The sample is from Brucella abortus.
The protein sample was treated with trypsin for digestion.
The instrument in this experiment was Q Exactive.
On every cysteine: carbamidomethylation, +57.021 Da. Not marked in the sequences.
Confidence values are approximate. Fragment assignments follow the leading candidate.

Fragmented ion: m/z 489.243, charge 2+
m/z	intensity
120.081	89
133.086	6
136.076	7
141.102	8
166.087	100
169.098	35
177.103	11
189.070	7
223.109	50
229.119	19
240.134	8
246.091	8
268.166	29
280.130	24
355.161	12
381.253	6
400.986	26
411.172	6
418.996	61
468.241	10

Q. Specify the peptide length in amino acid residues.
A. Peptide length = 10 residues.

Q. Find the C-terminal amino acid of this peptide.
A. Phenylalanine (F)

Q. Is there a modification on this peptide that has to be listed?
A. No modifications to list.

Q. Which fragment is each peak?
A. y1 166.087; y2 223.109; y3 280.130; y4 411.172; b2 229.119; b5 468.241; internal-AP-CO 141.102; internal-AP 169.098; internal-MG 189.070; internal-APA 240.134; internal-MGG 246.091; internal-PAV 268.166; internal-DAPA 355.161; Imm-F 120.081

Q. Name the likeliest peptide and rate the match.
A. LDAPAVMGGF [0.99]

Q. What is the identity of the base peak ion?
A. The ion observed at m/z 166.087 is y1. It represents the last residue (F), charge 1+.